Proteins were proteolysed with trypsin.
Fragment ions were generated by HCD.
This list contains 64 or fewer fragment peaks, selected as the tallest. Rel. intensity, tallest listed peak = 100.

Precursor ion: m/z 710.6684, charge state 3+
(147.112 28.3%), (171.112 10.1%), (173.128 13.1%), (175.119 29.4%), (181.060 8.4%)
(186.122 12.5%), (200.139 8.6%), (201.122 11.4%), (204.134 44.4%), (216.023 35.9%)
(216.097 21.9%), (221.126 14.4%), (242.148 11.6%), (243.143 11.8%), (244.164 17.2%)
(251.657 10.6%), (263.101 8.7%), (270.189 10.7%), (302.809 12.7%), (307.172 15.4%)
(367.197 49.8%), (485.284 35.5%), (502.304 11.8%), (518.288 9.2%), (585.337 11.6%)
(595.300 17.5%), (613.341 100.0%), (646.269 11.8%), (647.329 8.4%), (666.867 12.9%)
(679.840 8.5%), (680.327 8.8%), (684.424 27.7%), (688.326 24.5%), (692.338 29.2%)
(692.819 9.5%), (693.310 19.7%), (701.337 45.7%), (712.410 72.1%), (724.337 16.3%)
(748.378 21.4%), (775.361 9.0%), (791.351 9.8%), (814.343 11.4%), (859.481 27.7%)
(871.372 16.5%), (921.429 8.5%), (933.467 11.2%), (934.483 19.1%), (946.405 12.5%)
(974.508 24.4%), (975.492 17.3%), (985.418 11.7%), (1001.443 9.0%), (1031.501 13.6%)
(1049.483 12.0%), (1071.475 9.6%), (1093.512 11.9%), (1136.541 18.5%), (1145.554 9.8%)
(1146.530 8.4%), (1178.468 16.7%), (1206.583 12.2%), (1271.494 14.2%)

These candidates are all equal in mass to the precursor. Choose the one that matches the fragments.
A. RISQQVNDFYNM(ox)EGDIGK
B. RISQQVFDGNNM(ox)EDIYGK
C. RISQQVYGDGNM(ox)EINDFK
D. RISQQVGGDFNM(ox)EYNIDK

B, which is RISQQVFDGNNM(ox)EDIYGK. b and y ions matched to peaks: 8 for A, 16 for B, 7 for C and 7 for D.

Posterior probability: 99%
Peak assignments:
| m/z | ion |
|---|---|
| 147.112 | y1 |
| 173.128 | internal-IS-28 |
| 186.122 | y2-18 |
| 201.122 | internal-IS |
| 204.134 | y2 |
| 216.097 | internal-SQ |
| 243.143 | b4^2 |
| 263.101 | internal-FD |
| 270.189 | b2 |
| 307.172 | b5^2 |
| 367.197 | y3 |
| 485.284 | b4 |
| 595.300 | y5 |
| 613.341 | b5 |
| 712.410 | b6 |
| 724.337 | y6 |
| 814.343 | y14-18^2 |
| 859.481 | b7 |
| 871.372 | y7 |
| 921.429 | y8-64 |
| 974.508 | b8 |
| 985.418 | y8 |
| 1031.501 | b9 |
| 1145.554 | b10 |
| 1271.494 | y11 |
Probable second peptide in the scan: GLNSDSVTEETLR (2+, m/z 710.85): b2 171.112, y1 175.119, y4 518.288, y5 647.329, y6 748.378, y8 934.483, y10 1136.541